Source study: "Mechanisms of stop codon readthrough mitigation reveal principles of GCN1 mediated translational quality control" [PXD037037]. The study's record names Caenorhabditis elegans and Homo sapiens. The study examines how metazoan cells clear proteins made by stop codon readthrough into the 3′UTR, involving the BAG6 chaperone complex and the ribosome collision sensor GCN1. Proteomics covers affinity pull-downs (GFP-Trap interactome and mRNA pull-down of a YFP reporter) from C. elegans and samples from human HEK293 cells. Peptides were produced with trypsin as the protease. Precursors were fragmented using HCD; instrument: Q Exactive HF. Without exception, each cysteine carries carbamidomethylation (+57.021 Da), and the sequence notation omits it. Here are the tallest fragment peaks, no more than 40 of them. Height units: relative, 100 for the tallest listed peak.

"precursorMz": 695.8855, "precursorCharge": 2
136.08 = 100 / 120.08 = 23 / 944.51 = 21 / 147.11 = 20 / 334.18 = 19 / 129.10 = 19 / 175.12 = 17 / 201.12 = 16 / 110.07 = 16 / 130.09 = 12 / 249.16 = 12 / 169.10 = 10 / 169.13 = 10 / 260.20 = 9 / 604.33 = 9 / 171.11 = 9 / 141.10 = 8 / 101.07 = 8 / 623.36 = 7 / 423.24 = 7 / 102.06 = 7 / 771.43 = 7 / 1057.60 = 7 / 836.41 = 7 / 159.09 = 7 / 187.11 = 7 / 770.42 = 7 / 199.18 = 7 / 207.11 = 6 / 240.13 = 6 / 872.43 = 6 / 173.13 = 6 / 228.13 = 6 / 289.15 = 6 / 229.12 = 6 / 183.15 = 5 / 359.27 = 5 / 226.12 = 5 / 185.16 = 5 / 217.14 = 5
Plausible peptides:
- LGYLGNDDALVLK, very strong
Modifications: none
Elemental formula: C63H103N15O20
Mass error: +4.4 ppm
Explained intensity: 47%
Backbone bonds with an ion: 6 of 12
Neutral mass: 1389.756 Da
Order not shown by the fragments: L1-G2, G5-L10
Peaks accounted for: 147.11 = y1; 260.20 = y2; 359.27 = y3; 944.51 = y9; 1057.60 = y10; 171.11 = b2; 334.18 = b3; 129.10 = y1-H2O; 130.09 = y1-NH3; 136.08 = immonium Y